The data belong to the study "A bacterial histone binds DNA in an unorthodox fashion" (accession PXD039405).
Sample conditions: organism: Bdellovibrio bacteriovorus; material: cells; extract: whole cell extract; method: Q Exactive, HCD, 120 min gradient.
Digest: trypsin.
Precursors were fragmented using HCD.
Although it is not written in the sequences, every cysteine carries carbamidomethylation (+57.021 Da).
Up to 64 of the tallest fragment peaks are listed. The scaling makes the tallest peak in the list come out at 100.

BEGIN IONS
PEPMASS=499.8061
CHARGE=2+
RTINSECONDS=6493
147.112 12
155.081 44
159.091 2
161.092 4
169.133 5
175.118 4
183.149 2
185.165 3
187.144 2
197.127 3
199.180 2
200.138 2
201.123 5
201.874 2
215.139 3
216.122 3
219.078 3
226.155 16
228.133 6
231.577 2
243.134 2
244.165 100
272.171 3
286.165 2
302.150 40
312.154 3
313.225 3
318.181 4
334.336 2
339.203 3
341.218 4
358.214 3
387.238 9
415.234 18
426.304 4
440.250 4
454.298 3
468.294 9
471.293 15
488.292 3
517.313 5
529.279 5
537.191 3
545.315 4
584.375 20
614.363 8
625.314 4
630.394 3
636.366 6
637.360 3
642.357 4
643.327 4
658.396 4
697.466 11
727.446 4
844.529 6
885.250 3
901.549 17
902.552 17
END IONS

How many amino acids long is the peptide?
10 amino acid residues.

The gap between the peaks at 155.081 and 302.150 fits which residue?
A gap of 147.069 fits phenylalanine (F), residue mass 147.068.

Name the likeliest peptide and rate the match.
PGFLIGGIPK, probability 90%

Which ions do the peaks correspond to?
y2+ at 244.17, b2+ at 155.08, b3+ at 302.15, y6+ at 584.38, b4+ at 415.23, y9+ isotope at 902.55, y9+ at 901.55, y2-H2O+ at 226.16, y5+ at 471.29, y1+ at 147.11, y7+ at 697.47, a4+ at 387.24, a7+ at 614.36, y8+ at 844.53, internal-IGG at 228.13, internal-GFL at 318.18, internal-LIGG at 341.22, b7+ at 642.36

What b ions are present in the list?
b2, b3, b4 and b7.